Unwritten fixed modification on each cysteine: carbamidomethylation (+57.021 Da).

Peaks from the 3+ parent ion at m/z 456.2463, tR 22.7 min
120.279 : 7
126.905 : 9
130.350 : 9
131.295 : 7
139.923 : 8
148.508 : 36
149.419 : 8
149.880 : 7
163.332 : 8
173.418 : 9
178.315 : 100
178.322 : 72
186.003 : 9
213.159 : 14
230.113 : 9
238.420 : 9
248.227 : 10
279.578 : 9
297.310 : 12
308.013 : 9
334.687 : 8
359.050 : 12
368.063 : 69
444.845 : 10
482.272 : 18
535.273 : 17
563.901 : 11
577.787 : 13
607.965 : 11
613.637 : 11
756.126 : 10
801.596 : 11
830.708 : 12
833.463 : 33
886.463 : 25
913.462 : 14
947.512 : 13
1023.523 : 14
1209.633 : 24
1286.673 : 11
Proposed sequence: VIDHLTHNVYR
Reliability: very high
Close rivals: none
Elemental formula: C61H95N19O17
Theoretical neutral mass: 1365.7153 Da
Share of listed intensity explained: 24%
Bonds covered: 6 of 10
Observed mass: 1365.717 Da
Stretches of unproven order: V1-I2, L5-H7, V9-Y10
Assignments:
120.279 : 7 unassigned
126.905 : 9 unassigned
130.350 : 9 unassigned
131.295 : 7 unassigned
139.923 : 8 unassigned
148.508 : 36 unassigned
149.419 : 8 unassigned
149.880 : 7 unassigned
163.332 : 8 unassigned
173.418 : 9 unassigned
178.315 : 100 unassigned
178.322 : 72 unassigned
186.003 : 9 unassigned
213.159 : 14 b2
230.113 : 9 unassigned
238.420 : 9 unassigned
248.227 : 10 unassigned
279.578 : 9 unassigned
297.310 : 12 unassigned
308.013 : 9 unassigned
334.687 : 8 unassigned
359.050 : 12 unassigned
368.063 : 69 unassigned
444.845 : 10 unassigned
482.272 : 18 c4
535.273 : 17 z4
563.901 : 11 unassigned
577.787 : 13 y9(2+)
607.965 : 11 unassigned
613.637 : 11 unassigned
756.126 : 10 unassigned
801.596 : 11 unassigned
830.708 : 12 unassigned
833.463 : 33 c7
886.463 : 25 z7
913.462 : 14 unassigned
947.512 : 13 c8
1023.523 : 14 z8
1209.633 : 24 c10
1286.673 : 11 unassigned

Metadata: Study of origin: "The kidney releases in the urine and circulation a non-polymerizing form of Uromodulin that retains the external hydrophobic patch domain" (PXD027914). Sample details: organism: Homo sapiens; method: Orbitrap Fusion Lumos, trypsin digest, EThcD. The proteins underwent trypsin digestion. Spectra were acquired by EThcD fragmentation.